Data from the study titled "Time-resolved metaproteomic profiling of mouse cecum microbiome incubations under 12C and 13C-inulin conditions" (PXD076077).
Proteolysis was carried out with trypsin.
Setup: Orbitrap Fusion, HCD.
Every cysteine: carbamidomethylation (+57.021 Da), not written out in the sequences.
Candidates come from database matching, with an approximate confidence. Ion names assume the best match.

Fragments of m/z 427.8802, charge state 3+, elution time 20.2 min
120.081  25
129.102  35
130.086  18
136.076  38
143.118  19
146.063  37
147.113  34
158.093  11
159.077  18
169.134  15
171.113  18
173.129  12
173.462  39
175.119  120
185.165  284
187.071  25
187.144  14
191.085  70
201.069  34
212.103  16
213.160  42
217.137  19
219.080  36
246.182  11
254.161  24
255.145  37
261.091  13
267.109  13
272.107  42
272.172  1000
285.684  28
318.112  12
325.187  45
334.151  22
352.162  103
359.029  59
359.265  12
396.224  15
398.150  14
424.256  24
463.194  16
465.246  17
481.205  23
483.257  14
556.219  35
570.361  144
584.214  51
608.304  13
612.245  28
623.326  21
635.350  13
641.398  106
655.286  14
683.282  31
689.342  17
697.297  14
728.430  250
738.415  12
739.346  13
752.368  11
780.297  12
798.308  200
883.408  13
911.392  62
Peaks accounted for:
143.118  internal-IG-CO
158.093  y1-NH3
159.077  internal-GE-CO
171.113  internal-IG
175.119  y1
185.165  a2
187.071  internal-GE
213.160  b2
254.161  y2-H2O
255.145  y2-NH3
261.091  internal-EM
267.109  internal-EH
272.172  y2
318.112  internal-GEM
352.162  internal-HVD
398.150  internal-MEH
481.205  internal-EHVD
623.326  y5
752.368  y6
883.408  y7
Ranking:
  VIGEMEHVDPR	firm
Chemical formula: C54H88N16O18S | Precursor error: +0.4 ppm | Order taken from the database: V1-I2, G3-E4, H7-D9